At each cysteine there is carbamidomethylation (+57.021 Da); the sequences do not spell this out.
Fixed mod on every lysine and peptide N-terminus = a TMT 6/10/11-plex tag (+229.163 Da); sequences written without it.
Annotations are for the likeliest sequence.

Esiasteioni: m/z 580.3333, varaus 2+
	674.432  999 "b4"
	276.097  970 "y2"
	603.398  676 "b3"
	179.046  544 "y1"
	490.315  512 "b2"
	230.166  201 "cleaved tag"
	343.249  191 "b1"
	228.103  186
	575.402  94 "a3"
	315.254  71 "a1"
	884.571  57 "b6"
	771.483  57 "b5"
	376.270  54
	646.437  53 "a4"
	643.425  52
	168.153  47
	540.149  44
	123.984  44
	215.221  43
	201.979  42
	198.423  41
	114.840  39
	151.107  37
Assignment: LFLAPLPC
Match confidence: confident
Lower-ranked matches: none close
Modified residues: only the fixed ones | Formula: C53[13C]4H91N10[15N]O12S | Error: -13.2 ppm | Share of listed intensity explained: 88% | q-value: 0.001 | Precursor neutral mass: 1158.652 Da | Order not shown by the fragments: none

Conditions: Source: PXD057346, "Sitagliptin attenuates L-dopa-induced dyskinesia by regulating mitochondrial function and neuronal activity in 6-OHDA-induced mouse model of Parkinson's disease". Sample source (organism): Mus musculus. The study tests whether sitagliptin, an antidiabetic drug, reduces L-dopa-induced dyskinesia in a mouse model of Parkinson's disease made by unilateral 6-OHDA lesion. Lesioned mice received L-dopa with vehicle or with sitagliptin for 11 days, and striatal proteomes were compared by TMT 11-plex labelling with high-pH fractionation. Sample conditions: run type: fraction series; material: striatum; mixed conditions: vehicle + L-dopa and sitagliptin + L-dopa; fraction: fraction 03. Enzymatic digestion was performed using trypsin. Precursors were fragmented using HCD; instrument: Orbitrap Exploris 240.